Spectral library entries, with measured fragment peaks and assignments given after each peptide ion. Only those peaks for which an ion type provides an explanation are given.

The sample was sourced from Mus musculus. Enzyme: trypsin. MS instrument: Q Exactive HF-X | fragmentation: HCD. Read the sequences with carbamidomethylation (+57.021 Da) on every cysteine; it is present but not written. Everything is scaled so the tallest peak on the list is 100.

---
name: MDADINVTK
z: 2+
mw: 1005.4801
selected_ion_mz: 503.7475
masses: [104.0534,129.1025,130.0865,147.1131,219.0802,247.0752,248.1613,318.1134,347.2293,414.2023,461.2746,574.3567,689.3854,760.4210,875.4478]
heights: [100,71,23,37,30,49,17,7,9,7,17,26,20,57,69]
ann: ["imm. M","y1-H2O","y1-NH3","y1","a2","b2","y2","b3","y3","int. ADIN","y4","y5","y6","y7","y8"]
Estimated confidence: almost certain, 99%